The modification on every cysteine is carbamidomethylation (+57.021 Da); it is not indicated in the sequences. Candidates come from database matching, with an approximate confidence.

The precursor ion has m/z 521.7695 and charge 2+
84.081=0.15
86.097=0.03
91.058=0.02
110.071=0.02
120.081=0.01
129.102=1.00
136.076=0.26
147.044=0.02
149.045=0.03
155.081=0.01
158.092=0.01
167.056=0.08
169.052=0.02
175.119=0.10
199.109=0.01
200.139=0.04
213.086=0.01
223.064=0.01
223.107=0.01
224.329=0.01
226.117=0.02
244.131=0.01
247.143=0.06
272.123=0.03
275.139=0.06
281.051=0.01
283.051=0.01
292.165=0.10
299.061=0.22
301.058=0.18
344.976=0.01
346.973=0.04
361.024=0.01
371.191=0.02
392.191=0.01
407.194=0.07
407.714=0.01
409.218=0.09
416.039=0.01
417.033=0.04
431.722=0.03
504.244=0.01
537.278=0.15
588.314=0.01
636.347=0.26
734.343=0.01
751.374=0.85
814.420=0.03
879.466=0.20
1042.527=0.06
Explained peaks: immonium K-17 at 84.081 | immonium F at 120.081 | immonium Y at 136.076 | y1-17 at 158.092 | y1 at 175.119 | internal-KD at 244.131 | b2-17 at 275.139 | b2 at 292.165 | y3-17 at 392.191 | b3 at 407.194 | y3 at 409.218 | y7-17^2 at 431.722 | y4 at 537.278 | y5 at 636.347 | y6-17 at 734.343 | y6 at 751.374 | y7 at 879.466 | parent at 1042.527
Possible identities:
1) YKDVQSFR (prob. 99%)
Mods: none; Formula: C47H71N13O14; Calculated mass: 1041.5243 Da; Mass error: +0.1 ppm; Bond coverage: 6 of 7; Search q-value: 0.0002; Observed mass: 1041.524 Da; Stretches of unproven order: S6-F7

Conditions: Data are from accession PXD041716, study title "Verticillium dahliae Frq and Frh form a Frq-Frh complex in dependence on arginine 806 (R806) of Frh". The sample material stems from Verticillium dahliae JR2. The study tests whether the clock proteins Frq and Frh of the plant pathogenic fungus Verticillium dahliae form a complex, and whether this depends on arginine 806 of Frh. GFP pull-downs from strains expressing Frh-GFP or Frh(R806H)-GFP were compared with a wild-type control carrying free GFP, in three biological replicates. Sample details: strain: JR2; material: mycelium; medium: simulated xylem medium; time: 2 days; extract: GFP pull-down eluate. Digest: trypsin. Instrument = Q Exactive HF. Charge deconvolution was applied to those fragments whose charge was readable.